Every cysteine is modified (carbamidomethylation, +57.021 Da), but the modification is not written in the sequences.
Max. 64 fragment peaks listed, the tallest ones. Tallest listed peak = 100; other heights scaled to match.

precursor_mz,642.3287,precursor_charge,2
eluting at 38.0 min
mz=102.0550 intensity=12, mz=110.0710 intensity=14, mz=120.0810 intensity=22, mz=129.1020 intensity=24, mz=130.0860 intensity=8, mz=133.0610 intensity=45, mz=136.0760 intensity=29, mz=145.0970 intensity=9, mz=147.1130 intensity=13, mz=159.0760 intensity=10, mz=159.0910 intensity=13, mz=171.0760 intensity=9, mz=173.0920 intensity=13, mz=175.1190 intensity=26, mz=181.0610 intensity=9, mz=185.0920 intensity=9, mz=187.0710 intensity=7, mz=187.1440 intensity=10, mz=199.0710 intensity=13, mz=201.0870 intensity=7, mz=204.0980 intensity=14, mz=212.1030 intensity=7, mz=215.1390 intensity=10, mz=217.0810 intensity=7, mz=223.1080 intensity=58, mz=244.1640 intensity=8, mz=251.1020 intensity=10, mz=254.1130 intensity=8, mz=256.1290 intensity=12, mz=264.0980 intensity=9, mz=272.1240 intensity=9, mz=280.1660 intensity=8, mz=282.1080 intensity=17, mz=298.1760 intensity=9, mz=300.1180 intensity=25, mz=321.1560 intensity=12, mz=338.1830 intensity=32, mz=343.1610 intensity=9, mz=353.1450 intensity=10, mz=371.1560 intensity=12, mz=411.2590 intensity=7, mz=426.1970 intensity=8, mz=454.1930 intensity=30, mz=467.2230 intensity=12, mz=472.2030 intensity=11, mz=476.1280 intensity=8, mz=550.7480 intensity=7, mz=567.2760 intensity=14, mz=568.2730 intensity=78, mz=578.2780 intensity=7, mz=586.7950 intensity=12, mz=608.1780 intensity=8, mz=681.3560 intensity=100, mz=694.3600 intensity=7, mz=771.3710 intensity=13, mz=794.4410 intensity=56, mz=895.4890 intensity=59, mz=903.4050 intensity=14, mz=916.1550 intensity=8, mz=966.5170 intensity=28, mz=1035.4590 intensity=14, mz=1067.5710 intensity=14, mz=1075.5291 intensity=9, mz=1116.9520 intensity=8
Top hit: ESTATLITEYR, confident
Calculated monoisotopic mass: 1282.6405 Da
Intensity explained: 51%
Backbone bonds with an ion: 9 of 10
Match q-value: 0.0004
Taxon: Mycobacterium tuberculosis
Residues whose order the peaks leave open: E1-S2
Identified fragments: 102.0550 -> a1; 136.0760 -> imm Y; 145.0970 -> internal TA-CO; 173.0920 -> internal TA; 175.1190 -> y1; 187.1440 -> internal TL-CO; 199.0710 -> b2-H2O; 215.1390 -> internal TL; 217.0810 -> b2; 300.1180 -> b3-H2O; 321.1560 -> y2-NH3; 338.1830 -> y2; 371.1560 -> b4-H2O; 467.2230 -> y3; 472.2030 -> b5-H2O; 568.2730 -> y4; 681.3560 -> y5; 794.4410 -> y6; 895.4890 -> y7; 966.5170 -> y8; 1067.5710 -> y9

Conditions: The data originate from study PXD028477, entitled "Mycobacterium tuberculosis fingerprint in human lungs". The study's record names Homo sapiens and Mycobacterium tuberculosis H37Rv. The digestion used trypsin. The instrument used was Q Exactive HF-X.